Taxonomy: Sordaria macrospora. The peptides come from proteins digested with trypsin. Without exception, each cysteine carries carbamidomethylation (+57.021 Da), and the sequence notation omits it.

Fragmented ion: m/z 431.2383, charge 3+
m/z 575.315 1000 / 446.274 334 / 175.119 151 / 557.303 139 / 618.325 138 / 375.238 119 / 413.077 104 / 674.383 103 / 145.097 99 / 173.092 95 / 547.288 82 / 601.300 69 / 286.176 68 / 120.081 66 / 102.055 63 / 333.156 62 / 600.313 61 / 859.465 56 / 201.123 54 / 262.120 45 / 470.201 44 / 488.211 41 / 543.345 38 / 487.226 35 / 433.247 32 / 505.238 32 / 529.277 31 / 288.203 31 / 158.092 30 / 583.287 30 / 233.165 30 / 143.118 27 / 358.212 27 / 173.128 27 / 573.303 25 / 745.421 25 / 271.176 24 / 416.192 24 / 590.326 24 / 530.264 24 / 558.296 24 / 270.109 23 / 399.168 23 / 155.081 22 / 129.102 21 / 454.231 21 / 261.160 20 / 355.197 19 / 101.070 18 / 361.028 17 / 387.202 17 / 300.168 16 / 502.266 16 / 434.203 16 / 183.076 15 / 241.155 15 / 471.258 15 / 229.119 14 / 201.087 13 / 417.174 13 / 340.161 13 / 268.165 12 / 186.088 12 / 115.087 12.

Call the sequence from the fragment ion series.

In neutral form, the 3+ precursor at m/z 431.2383 has a mass of 1290.693 Da.

y fragments, read from the C-terminus, starting with one water and one proton (19.018):
y1 175.119: +156.101 = R
y2 288.203: +113.084 = L/I
y3 375.238: +87.035 = S
y4 446.274: +71.036 = A
y5 575.315: +129.041 = E
y6 674.383: +99.068 = V
y7 745.421: +71.038 = A
y8 859.465: +114.044 = N
The gap from the last y ion to the whole peptide (MH+) is 432.24, which corresponds to an unread stretch

b fragments, read from the N-terminus, starting with one proton (1.007):
b2 173.092: +172.085 = a gap that fits A + T (order open)
b3 286.176: +113.084 = L/I
b4 433.247: +147.071 = F
b5 547.288: +114.041 = N
b6 618.325: +71.037 = A

These steps get as far as <172.085>LFNAVEASLR, leaving the gaps open. Any L could be I.

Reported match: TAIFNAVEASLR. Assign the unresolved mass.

172.085: TA, 172.085 by calculation
Total: 1290.693 Da calculated, 1290.693 Da from the precursor.

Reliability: high
Explained peaks:
m/z 575.315: y_5
m/z 446.274: y_4
m/z 175.119: y_1
m/z 557.303: y_5-H2O
m/z 618.325: b_6
m/z 375.238: y_3
m/z 674.383: y_6
m/z 145.097: a_2
m/z 173.092: b_2
m/z 547.288: b_5
m/z 601.300: b_6-NH3
m/z 286.176: b_3
m/z 120.081: Imm-F
m/z 102.055: Imm-E
m/z 333.156: int(FNA)
m/z 600.313: b_6-H2O
m/z 859.465: y_8
m/z 201.123: int(SL)
m/z 262.120: int(FN)
m/z 433.247: b_4
m/z 529.277: b_5-H2O
m/z 288.203: y_2
m/z 158.092: y_1-NH3
m/z 233.165: int(IF-CO)
m/z 358.212: y_3-NH3
m/z 173.128: int(SL-CO)
m/z 745.421: y_7
m/z 271.176: y_2-NH3
m/z 590.326: a_6
m/z 530.264: b_5-NH3
m/z 155.081: b_2-H2O
m/z 261.160: int(IF)
m/z 183.076: int(EA-H2O)
m/z 229.119: int(VE)
m/z 201.087: int(EA)
m/z 268.165: b_3-H2O
m/z 186.088: int(NA)